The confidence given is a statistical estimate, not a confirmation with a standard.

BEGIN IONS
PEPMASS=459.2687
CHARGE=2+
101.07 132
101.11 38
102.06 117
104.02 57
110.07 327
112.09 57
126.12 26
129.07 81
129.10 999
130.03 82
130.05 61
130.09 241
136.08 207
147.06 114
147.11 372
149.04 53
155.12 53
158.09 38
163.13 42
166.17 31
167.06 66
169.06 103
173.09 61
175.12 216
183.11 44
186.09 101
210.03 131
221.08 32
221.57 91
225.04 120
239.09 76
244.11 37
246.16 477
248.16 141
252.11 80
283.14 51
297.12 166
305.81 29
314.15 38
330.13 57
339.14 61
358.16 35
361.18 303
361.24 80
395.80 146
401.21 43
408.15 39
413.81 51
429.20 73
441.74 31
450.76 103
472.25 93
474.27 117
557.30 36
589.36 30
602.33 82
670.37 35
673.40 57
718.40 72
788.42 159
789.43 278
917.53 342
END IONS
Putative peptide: KAEEVLTK
Probability correct: 99%
Modifications: none
Residues whose order the peaks leave open: E4-V5
Fragment assignments: 101.11 a1, 102.06 immonium E, 129.10 y1-H2O, 130.09 y1-NH3, 147.11 y1, 183.11 b2-NH3, 248.16 y2, 361.24 y3, 450.76 precursor-NH3(2+), 557.30 b5, 589.36 y5, 670.37 b6, 718.40 y6, 789.43 y7, 917.53 precursor

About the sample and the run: The proteins were cleaved with trypsin. Source instrument: Orbitrap Fusion. The peak lists were processed by MaxQuant, which moves fragments of known charge to their 1+ m/z.